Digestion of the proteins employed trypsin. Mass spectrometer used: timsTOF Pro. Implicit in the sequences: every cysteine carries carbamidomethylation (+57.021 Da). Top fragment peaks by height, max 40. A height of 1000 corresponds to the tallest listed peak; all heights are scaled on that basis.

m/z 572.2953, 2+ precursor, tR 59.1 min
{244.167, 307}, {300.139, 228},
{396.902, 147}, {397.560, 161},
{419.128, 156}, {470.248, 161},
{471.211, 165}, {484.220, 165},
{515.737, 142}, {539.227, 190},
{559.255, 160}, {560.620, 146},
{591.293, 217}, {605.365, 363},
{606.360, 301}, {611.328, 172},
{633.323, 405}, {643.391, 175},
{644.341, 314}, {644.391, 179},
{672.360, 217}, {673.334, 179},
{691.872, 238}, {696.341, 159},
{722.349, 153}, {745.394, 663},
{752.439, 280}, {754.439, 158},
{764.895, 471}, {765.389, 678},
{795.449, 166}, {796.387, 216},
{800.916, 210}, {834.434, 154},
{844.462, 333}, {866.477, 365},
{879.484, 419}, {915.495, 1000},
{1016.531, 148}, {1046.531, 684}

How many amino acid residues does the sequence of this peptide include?
Peptide length = 10 residues.

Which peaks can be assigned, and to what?
m/z 244.167: y2+
m/z 300.139: b3+
m/z 745.394: y6+
m/z 844.462: y7+
m/z 915.495: y8+
m/z 1046.531: y9+

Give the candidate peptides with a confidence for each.
PMAVDWSLPK (confidence 99%)

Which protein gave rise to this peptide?
RRM domain-containing protein (EDS130_LOCUS8744, A0A813XXJ9, Adineta ricciae), residues 160 to 169 (shared; other genes: 10).